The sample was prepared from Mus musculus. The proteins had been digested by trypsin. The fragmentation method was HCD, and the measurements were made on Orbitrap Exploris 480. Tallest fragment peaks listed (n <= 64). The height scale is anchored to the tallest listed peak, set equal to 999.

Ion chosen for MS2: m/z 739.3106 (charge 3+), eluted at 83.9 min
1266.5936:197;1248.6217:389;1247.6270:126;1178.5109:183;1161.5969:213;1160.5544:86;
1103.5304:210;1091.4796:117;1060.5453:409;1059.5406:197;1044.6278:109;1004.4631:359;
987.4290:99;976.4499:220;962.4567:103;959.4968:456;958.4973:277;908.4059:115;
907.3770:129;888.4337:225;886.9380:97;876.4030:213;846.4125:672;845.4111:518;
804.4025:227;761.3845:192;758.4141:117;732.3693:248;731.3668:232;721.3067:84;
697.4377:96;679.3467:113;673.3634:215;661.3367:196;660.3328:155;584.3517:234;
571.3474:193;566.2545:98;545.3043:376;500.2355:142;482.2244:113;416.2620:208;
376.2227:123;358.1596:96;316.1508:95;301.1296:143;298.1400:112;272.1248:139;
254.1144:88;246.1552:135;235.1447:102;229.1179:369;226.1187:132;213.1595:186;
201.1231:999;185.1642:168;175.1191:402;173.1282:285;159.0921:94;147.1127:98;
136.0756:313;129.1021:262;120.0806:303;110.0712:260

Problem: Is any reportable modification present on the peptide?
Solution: No.

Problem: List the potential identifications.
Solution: {"DNKDTFGEMSDGDMQEQLR": "high"}

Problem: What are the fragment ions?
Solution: immonium F (120.0806), y(1) (175.1191), y(3) (416.2620), y(4) (545.3043), y(5) (673.3634), y(6) (804.4025), b(8) (907.3770), y(8) (976.4499), y(9) (1091.4796), y(10) (1178.5109)

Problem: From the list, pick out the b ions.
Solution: b8.

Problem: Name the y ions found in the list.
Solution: y1, y3, y4, y5, y6, y8, y9 and y10.

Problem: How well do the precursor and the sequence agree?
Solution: The theoretical value, m/z 739.3125, yields a relative error of -2.6 ppm.

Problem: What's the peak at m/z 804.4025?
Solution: The ion y(6) gives the peak at m/z 804.4025; it corresponds to the last 6 residues (MQEQLR), charge 1+.